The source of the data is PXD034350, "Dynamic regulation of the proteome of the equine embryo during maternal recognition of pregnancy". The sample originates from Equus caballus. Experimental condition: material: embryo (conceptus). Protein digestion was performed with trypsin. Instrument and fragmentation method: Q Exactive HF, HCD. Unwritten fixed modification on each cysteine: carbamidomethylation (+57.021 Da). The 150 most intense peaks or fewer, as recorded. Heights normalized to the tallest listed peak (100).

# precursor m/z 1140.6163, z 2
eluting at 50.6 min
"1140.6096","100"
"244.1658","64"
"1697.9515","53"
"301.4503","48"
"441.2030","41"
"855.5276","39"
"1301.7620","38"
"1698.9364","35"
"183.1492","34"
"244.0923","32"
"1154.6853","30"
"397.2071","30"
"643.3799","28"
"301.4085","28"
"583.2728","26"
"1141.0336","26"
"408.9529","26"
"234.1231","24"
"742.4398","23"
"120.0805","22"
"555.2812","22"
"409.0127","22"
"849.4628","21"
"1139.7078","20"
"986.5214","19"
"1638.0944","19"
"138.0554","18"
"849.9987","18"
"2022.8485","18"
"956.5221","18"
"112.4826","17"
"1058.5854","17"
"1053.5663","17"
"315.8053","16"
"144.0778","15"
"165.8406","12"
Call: GGEEPLPEGLFWLLVTGQIPK
How sure: probable
Chemical formula: C108H166N24O30
Calculated monoisotopic mass: 2279.2202 Da
Precursor mass error: -0.9 ppm
Bond coverage: 8 of 20
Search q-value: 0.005
Organism: Equus caballus
Observed mass: 2279.218 Da
Fragment ions: 244.17: y2 | 643.38: y6 | 742.44: y7 | 855.53: y8 | 1154.69: y10 | 1301.76: y11 | 1697.95: y15 | 244.09: b3 | 583.27: b6 | 1140.61: precursor²⁺ | 397.21: LPEG internal | 120.08: imm F